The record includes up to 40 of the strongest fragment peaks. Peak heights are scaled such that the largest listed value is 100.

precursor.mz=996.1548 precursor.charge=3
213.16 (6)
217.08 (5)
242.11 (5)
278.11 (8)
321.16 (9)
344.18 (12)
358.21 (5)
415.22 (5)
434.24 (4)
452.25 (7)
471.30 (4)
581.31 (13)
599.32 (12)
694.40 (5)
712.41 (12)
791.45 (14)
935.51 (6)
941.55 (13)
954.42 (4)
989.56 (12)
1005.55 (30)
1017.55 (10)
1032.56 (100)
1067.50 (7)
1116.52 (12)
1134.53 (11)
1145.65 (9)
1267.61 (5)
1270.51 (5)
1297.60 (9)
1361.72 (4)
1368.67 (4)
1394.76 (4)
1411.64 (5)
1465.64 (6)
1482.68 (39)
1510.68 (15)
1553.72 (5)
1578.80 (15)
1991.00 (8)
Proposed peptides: none found
Precursor neutral mass: 2985.443 Da

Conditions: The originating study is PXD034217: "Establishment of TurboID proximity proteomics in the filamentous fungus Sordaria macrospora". The specimen is from Sordaria macrospora. Mycelium ground in liquid nitrogen, lysed, SDS-denatured; biotinylated proteins enriched on Strep-Tactin Sepharose, short SDS-PAGE, in-gel trypsin digest, C18 StageTips; nanoLC C18 50 cm, Q Exactive HF, HCD, label-free quantification (MaxQuant). The sample: material: mycelium; medium: Sordaria Westergaard's medium with 50 nM biotin and 40 mg/L arginine; time: 4 days growth; treatment: biotin boost 10 µM, 30 min; extract: biotin affinity purification (Strep-Tactin). The enzyme used for digestion was trypsin. Source instrument: Q Exactive HF. Charge deconvolution was applied to those fragments whose charge was readable.